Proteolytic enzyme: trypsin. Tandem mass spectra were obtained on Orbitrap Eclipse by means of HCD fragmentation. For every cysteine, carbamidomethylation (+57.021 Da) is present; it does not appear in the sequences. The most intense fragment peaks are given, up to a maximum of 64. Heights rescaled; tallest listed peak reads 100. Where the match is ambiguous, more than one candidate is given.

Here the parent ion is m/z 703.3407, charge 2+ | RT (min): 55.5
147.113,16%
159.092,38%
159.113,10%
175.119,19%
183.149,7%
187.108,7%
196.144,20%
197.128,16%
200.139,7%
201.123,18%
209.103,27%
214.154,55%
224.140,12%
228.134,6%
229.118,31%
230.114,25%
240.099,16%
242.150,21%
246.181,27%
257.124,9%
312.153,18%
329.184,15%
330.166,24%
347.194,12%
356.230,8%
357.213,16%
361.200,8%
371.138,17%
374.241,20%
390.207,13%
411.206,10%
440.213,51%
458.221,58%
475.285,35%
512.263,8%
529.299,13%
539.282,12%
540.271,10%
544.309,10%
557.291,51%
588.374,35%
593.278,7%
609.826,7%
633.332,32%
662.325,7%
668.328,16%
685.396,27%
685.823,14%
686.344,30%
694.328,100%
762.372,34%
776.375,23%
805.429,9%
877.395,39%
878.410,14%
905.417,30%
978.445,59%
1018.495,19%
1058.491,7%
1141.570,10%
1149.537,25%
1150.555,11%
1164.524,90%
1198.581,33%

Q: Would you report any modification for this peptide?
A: The answer is no.

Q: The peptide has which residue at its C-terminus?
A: Arginine, i.e. R.

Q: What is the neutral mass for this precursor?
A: From (m/z − 1.00728) × 2 we get 1404.667 Da.

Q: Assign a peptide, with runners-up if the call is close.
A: QIWTDEGSVSQR
Conf.: high

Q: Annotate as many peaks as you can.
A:
175.12,y1
390.21,y3
633.33,y6
762.37,y7
877.40,y8
978.45,y9
1164.52,y10
242.15,b2
224.14,b2-H2O
411.21,b3-NH3
214.15,a2
694.33,precursor-H2O++
159.09,imm(W)
Looks chimeric with: QQMLENQMEVR/2 at m/z 703.33, with b2 257.12, y5 662.33, y7 905.42, y8 1018.50, y9 1149.54